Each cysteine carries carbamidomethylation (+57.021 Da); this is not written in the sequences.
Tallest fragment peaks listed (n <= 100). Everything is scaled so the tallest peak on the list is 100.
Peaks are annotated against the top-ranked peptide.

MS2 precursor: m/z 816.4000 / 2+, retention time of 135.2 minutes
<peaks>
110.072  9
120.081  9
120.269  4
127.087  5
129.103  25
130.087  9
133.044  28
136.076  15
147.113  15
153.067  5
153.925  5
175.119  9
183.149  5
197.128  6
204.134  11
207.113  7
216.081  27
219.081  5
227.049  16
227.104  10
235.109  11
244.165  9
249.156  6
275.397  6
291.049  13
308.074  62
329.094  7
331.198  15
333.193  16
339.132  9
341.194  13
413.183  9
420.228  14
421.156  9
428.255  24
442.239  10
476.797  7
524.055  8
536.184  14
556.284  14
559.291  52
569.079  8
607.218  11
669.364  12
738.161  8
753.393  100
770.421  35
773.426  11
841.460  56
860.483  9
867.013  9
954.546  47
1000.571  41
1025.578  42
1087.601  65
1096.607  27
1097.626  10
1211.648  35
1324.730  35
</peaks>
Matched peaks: 753.39 = y(7)-NH3+ | 308.07 = b(2)+ | 841.46 = y(8)+ | 954.55 = y(9)+ | 1025.58 = y(10)+ | 770.42 = y(7)+ | 1211.65 = y(12)+ | 1324.73 = y(13)+ | 133.04 = a(1)+ | 1096.61 = y(11)+ | 129.10 = y(1)-H2O+ | 147.11 = y(1)+ | 536.18 = b(4)+ | 556.28 = y(5)+ | 341.19 = y(3)+ | 669.36 = y(6)+ | 204.13 = y(2)+ | 607.22 = b(5)+ | 442.24 = y(4)+ | 130.09 = y(1)-NH3+ | 110.07 = immonium H | 421.16 = b(3)+
Best hit: CM(+15.99)LDAALATLNTHGK 99%
Mods: oxidation on M2
Elemental formula: C67H114N20O23S2
Error: +2.9 ppm
Matched intensity: 55%
Bonds covered: 13 of 14
Protein match: Stalled ribosome sensor GCN1 (GCN1, Q92616)
Protein's organism: Homo sapiens
Measured neutral mass: 1630.785 Da
Order not shown by the fragments: C1-M2

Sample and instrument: Sample species: Homo sapiens. Protein cleavage by trypsin. Fragment ions were generated by HCD.